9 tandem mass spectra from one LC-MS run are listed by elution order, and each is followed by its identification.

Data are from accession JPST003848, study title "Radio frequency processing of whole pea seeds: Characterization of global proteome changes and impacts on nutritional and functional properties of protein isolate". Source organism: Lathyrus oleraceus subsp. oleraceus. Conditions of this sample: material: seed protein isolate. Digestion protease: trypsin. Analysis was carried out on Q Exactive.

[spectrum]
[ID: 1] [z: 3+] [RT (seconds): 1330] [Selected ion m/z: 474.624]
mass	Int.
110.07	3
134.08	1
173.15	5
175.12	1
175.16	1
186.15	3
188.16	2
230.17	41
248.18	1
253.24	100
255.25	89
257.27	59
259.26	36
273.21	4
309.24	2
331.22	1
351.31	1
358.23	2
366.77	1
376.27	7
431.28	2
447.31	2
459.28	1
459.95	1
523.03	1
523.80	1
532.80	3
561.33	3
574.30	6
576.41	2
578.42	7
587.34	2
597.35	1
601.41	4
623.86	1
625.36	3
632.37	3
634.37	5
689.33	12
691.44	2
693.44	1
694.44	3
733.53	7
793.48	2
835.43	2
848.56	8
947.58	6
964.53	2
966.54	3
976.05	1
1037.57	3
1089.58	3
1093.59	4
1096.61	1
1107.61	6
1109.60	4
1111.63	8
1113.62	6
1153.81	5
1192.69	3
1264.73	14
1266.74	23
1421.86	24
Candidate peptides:
* [TMT6plex]-AGTDDK[TMT6plex]K[TMT6plex] (90%)
Modifications: a TMT 6/10/11-plex tag on the N-terminus, a TMT 6/10/11-plex tag on K6 and a TMT 6/10/11-plex tag on K7
Elemental formula: C53[13C]12H111N12[15N]3O19
Calculated monoisotopic mass: 1420.8494 Da
Share of listed intensity explained: 21%
Measured neutral mass: 1420.850 Da
Fragment assignments: 376.27 (y1) | 733.53 (y2) | 848.56 (y3) | 561.33 (y6^2) | 358.23 (b2) | 459.28 (b3) | 574.30 (b4) | 689.33 (b5) | 523.80 (b6^2) | 273.21 (a1) | 431.28 (a3) | 1421.86 (precursor) | 230.17 (whole tag)

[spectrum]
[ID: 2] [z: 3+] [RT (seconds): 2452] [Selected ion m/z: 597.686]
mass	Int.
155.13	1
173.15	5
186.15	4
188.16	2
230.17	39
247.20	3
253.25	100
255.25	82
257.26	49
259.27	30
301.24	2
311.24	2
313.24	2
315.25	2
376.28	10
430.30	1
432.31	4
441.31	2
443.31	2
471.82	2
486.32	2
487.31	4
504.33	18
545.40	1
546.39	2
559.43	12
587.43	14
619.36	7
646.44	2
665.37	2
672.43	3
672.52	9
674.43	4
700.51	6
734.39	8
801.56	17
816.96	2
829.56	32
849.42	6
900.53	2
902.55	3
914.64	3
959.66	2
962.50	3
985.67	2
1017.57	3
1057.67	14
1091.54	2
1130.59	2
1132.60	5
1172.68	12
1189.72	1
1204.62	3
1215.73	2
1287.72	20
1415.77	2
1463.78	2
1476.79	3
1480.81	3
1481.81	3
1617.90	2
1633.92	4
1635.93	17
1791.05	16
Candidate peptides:
* [TMT6plex]-K[TMT6plex]LEIDDDQK[TMT6plex] (99%)
Modifications: a TMT 6/10/11-plex tag on the N-terminus, a TMT 6/10/11-plex tag on K1 and a TMT 6/10/11-plex tag on K9
Elemental formula: C70[13C]12H138N15[15N]3O25
Calculated monoisotopic mass: 1790.0394 Da
Share of listed intensity explained: 41%
Measured neutral mass: 1790.036 Da
Fragment assignments: 376.28 (y1) | 504.33 (y2) | 619.36 (y3) | 734.39 (y4) | 849.42 (y5) | 962.50 (y6) | 1091.54 (y7) | 1204.62 (y8) | 587.43 (b1) | 700.51 (b2) | 829.56 (b3) | 471.82 (b4^2) | 1057.67 (b5) | 1172.68 (b6) | 1287.72 (b7) | 1415.77 (b8) | 486.32 (y2-H2O) | 487.31 (y2-NH3) | 559.43 (a1) | 672.52 (a2) | 801.56 (a3) | 1791.05 (precursor) | 230.17 (whole tag)

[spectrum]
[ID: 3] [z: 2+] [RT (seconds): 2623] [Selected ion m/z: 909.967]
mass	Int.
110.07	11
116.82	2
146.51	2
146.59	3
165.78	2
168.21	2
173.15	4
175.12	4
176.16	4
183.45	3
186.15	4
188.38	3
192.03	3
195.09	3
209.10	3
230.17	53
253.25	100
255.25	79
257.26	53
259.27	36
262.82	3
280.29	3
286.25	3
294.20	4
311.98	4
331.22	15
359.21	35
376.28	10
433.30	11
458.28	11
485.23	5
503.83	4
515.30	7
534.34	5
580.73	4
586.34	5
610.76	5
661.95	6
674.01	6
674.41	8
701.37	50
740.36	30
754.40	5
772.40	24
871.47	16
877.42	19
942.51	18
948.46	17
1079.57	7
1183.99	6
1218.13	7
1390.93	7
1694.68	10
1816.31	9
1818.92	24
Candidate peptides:
* [+229.1629]-EVGADAVAHGC[+45.9877]TGK[+229.1629] (90%)
Measured neutral mass: 1817.919 Da
Fragment assignments: 376.28 (y1) | 433.30 (y2) | 534.34 (y3) | 740.36 (y5) | 877.42 (y6) | 948.46 (y7) | 359.21 (b1) | 458.28 (b2) | 515.30 (b3) | 586.34 (b4) | 701.37 (b5) | 772.40 (b6) | 871.47 (b7) | 942.51 (b8) | 1079.57 (b9) | 331.22 (a1) | 1818.92 (precursor) | 110.07 (imm. H) | 230.17 (whole tag)

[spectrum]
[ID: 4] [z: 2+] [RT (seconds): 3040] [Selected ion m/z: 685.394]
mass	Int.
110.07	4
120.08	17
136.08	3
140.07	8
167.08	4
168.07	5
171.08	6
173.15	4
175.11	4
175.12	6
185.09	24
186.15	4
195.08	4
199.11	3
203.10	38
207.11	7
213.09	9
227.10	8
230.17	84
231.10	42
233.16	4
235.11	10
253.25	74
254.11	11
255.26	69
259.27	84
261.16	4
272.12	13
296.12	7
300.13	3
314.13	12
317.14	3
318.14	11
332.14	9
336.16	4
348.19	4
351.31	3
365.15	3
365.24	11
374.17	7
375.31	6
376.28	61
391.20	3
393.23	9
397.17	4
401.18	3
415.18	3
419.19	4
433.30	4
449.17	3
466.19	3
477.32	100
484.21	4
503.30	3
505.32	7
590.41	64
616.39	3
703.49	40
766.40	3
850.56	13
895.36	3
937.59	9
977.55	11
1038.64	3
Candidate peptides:
* [TMT6plex]-YPEFVEK[TMT6plex] (90%)
Modifications: a TMT 6/10/11-plex tag on the N-terminus and a TMT 6/10/11-plex tag on K7
Elemental formula: C60[13C]8H102N10[15N]2O17
Calculated monoisotopic mass: 1368.7695 Da
Share of listed intensity explained: 21%
From protein: TauD/TfdA-like domain-containing protein (KIW84_058132, A0A9D4X470)
Measured neutral mass: 1368.773 Da
Fragment assignments: 376.28 (y1) | 505.32 (y2) | 977.55 (y6) | 393.23 (b1) | 766.40 (b4) | 365.24 (a1) | 120.08 (imm. F) | 136.08 (imm. Y) | 230.17 (whole tag)

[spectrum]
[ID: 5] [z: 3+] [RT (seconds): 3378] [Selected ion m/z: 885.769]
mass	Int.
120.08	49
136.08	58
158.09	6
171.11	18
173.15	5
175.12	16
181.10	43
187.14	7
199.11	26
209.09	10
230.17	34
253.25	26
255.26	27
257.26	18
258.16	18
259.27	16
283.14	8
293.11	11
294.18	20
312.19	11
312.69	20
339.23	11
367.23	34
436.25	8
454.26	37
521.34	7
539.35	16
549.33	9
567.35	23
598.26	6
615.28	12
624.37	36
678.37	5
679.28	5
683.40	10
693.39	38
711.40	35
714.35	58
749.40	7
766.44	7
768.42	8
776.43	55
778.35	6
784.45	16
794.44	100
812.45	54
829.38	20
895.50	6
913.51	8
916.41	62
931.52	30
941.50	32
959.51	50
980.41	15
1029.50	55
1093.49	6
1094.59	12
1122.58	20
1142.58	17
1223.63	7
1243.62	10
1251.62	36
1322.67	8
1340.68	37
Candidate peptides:
* [TMT6plex]-HSLGSTFYEPTIISDVNNEM[Oxidation]R (99%)
Modifications: a TMT 6/10/11-plex tag on the N-terminus and oxidation on M20
Elemental formula: C112[13C]4H180N29[15N]O39S
Calculated monoisotopic mass: 2654.2849 Da
Share of listed intensity explained: 83%
From protein: Succinate-semialdehyde dehydrogenase (KIW84_010327, A0A9D4YJN2)
Measured neutral mass: 2654.285 Da
Fragment assignments: 175.12 (y1) | 679.28 (y5) | 778.35 (y6) | 980.41 (y8) | 1093.49 (y9) | 367.23 (b1) | 454.26 (b2) | 567.35 (b3) | 624.37 (b4) | 312.69 (b4^2) | 711.40 (b5) | 812.45 (b6) | 959.51 (b7) | 1122.58 (b8) | 1251.62 (b9) | 158.09 (y1-NH3) | 258.16 (y2-CH4SO) | 615.28 (y5-CH4SO) | 714.35 (y6-CH4SO) | 829.38 (y7-CH4SO) | 916.41 (y8-CH4SO) | 1029.50 (y9-CH4SO) | 1142.58 (y10-CH4SO) | 1243.62 (y11-CH4SO) | 1340.68 (y12-CH4SO) | 436.25 (b2-H2O) | 549.33 (b3-H2O) | 693.39 (b5-H2O) | 794.44 (b6-H2O) | 941.50 (b7-H2O) | 339.23 (a1) | 539.35 (a3) | 683.40 (a5) | 784.45 (a6) | 931.52 (a7) | 1223.63 (a9) | 171.11 (internal LG) | 181.10 (internal PT-H2O) | 199.11 (internal PT) | 293.11 (internal YE) | 294.18 (internal PTI-H2O) | 312.19 (internal PTI) | 120.08 (imm. F) | 136.08 (imm. Y) | 230.17 (whole tag)

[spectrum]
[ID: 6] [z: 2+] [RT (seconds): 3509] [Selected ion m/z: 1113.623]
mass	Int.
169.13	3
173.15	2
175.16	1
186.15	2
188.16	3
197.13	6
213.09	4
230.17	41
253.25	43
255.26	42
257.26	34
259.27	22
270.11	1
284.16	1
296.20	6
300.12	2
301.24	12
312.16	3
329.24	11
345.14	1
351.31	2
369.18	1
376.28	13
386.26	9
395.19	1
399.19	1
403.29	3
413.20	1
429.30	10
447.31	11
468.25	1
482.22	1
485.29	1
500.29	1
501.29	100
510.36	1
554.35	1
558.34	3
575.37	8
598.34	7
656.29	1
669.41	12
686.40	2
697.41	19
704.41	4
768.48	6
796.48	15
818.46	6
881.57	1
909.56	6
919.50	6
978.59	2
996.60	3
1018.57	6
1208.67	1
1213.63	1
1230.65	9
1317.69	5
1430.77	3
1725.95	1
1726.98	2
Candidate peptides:
* [TMT6plex]-VGDPVVISPDVTNEQAK[TMT6plex] (99%)
Modifications: a TMT 6/10/11-plex tag on the N-terminus and a TMT 6/10/11-plex tag on K17
Elemental formula: C92[13C]8H166N22[15N]2O32
Calculated monoisotopic mass: 2225.2309 Da
Share of listed intensity explained: 69%
From protein: thioredoxin-dependent peroxiredoxin (KIW84_072235, A0A9D4ZWX1)
Measured neutral mass: 2225.231 Da
Fragment assignments: 376.28 (y1) | 447.31 (y2) | 575.37 (y3) | 704.41 (y4) | 818.46 (y5) | 919.50 (y6) | 1018.57 (y7) | 1230.65 (y9) | 1317.69 (y10) | 1430.77 (y11) | 1725.95 (y14) | 329.24 (b1) | 386.26 (b2) | 501.29 (b3) | 598.34 (b4) | 697.41 (b5) | 796.48 (b6) | 909.56 (b7) | 996.60 (b8) | 1208.67 (b10) | 429.30 (y2-H2O) | 558.34 (y3-NH3) | 686.40 (y4-H2O) | 1213.63 (y9-NH3) | 978.59 (b8-H2O) | 301.24 (a1) | 669.41 (a5) | 768.48 (a6) | 881.57 (a7) | 169.13 (internal PV-CO) | 197.13 (internal PV) | 213.09 (internal DP) | 270.11 (internal GDP) | 296.20 (internal PVV) | 300.12 (internal SPD) | 312.16 (internal DPV) | 345.14 (internal TNE) | 369.18 (internal GDPV) | 399.19 (internal SPDV) | 413.20 (internal ISPD) | 656.29 (internal PDVTNE) | 230.17 (whole tag)

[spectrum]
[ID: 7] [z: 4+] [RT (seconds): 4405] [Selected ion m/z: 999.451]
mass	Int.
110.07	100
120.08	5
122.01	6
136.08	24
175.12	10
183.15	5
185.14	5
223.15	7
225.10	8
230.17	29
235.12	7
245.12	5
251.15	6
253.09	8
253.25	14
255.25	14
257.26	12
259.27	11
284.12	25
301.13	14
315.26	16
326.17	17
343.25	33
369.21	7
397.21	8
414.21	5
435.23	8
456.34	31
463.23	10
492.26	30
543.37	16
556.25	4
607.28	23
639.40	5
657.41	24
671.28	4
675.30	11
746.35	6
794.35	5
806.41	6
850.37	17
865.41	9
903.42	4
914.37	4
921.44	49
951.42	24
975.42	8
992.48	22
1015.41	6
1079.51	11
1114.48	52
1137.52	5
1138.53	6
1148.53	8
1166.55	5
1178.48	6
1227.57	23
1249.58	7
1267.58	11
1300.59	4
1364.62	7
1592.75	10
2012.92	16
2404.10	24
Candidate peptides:
* [+229.1629]-IISNC[+45.9877]DASSTPLDHPADLYDYHIYTGADDM[+15.9949]FSR (90%)
From protein: Aspartate-semialdehyde dehydrogenase-like protein (KIW84_032772, A0A9D4XWN3)
Measured neutral mass: 3993.775 Da
Fragment assignments: 175.12 (y1) | 556.25 (y4) | 671.28 (y5) | 914.37 (y8) | 1015.41 (y9) | 1178.48 (y10) | 343.25 (b1) | 456.34 (b2) | 543.37 (b3) | 657.41 (b4) | 806.41 (b5) | 921.44 (b6) | 992.48 (b7) | 1079.51 (b8) | 1166.55 (b9) | 1267.58 (b10) | 1592.75 (b13) | 865.41 (b14^2) | 2012.92 (b17) | 2404.10 (b20) | 245.12 (y2-NH3) | 492.26 (y4-CH4SO) | 607.28 (y5-CH4SO) | 850.37 (y8-CH4SO) | 951.42 (y9-CH4SO) | 1114.48 (y10-CH4SO) | 1227.57 (y11-CH4SO) | 1364.62 (y12-CH4SO) | 639.40 (b4-H2O) | 903.42 (b6-H2O) | 1148.53 (b9-H2O) | 1249.58 (b10-H2O) | 315.26 (a1) | 223.15 (internal HI-CO) | 225.10 (internal DH-CO) | 235.12 (internal HP) | 251.15 (internal HI) | 253.09 (internal DH) | 284.12 (internal PAD) | 301.13 (internal YH) | 326.17 (internal PLD) | 397.21 (internal PADL) | 414.21 (internal YHI) | 463.23 (internal PLDH) | 675.30 (internal PADLYD) | 110.07 (imm. H) | 120.08 (imm. F) | 136.08 (imm. Y) | 230.17 (whole tag)

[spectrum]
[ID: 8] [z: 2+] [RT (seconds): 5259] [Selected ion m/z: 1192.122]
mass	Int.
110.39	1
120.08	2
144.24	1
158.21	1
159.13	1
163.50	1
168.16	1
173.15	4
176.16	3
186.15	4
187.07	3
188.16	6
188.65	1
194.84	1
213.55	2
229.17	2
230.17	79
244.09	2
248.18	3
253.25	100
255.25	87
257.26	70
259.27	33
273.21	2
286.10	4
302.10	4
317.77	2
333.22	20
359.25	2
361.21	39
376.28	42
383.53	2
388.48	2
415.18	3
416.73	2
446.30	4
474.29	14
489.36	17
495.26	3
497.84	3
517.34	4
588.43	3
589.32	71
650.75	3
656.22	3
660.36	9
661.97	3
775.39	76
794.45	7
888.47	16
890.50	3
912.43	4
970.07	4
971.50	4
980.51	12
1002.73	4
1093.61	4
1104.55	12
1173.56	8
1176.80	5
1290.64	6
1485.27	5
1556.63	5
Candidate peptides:
* [+229.1629]-MLDADITDSVIGEGC[+45.9877]VIK[+229.1629] (90%)
Measured neutral mass: 2382.229 Da
Fragment assignments: 376.28 (y1) | 489.36 (y2) | 588.43 (y3) | 794.45 (y5) | 980.51 (y7) | 361.21 (b1) | 474.29 (b2) | 589.32 (b3) | 660.36 (b4) | 775.39 (b5) | 888.47 (b6) | 1104.55 (b8) | 1290.64 (b10) | 359.25 (y1-NH3) | 971.50 (b7-H2O) | 1173.56 (b9-H2O) | 333.22 (a1) | 446.30 (a2) | 187.07 (internal DA) | 244.09 (internal GEG) | 302.10 (internal DAD) | 415.18 (internal LDAD) | 230.17 (whole tag)

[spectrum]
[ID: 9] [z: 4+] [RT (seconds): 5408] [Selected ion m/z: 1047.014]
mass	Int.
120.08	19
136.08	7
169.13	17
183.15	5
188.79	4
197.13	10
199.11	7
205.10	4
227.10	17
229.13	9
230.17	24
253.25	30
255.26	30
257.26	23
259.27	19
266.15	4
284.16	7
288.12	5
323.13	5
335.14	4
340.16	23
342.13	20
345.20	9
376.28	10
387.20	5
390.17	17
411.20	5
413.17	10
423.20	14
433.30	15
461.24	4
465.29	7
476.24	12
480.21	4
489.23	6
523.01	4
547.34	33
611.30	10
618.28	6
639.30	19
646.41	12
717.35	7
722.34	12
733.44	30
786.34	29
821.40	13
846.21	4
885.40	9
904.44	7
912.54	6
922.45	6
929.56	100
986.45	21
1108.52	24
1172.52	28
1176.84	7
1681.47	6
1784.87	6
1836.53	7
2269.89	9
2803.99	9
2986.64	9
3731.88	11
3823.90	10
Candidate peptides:
* [TMT6plex]-DMYM[Oxidation]VTADPEDAPNQPEYVEVGFELGIPVSVNGK[TMT6plex] (90%)
Modifications: a TMT 6/10/11-plex tag on the N-terminus, oxidation on M4 and a TMT 6/10/11-plex tag on K34
Elemental formula: C180[13C]8H288N40[15N]2O61S2
Calculated monoisotopic mass: 4184.0376 Da
Share of listed intensity explained: 71%
From protein: argininosuccinate synthase (KIW84_054050, A0A9D4WWL8)
Measured neutral mass: 4184.027 Da
Fragment assignments: 376.28 (y1) | 433.30 (y2) | 547.34 (y3) | 646.41 (y4) | 733.44 (y5) | 929.56 (y7) | 465.29 (y7^2) | 345.20 (b1) | 476.24 (b2) | 639.30 (b3) | 786.34 (b4) | 885.40 (b5) | 986.45 (b6) | 1172.52 (b8) | 722.34 (b4-CH4SO) | 821.40 (b5-CH4SO) | 922.45 (b6-CH4SO) | 1108.52 (b8-CH4SO) | 611.30 (a3) | 169.13 (internal PV-CO) | 197.13 (internal PV) | 199.11 (internal PE-CO) | 205.10 (internal GF) | 227.10 (internal PE) | 266.15 (internal PVS-H2O) | 284.16 (internal PVS) | 288.12 (internal TAD) | 340.16 (internal PNQ) | 342.13 (internal DPE) | 390.17 (internal PEY) | 411.20 (internal APNQ) | 413.17 (internal ADPE) | 489.23 (internal PEYV) | 618.28 (internal PEYVE) | 717.35 (internal PEYVEV) | 120.08 (imm. F) | 136.08 (imm. Y) | 230.17 (whole tag)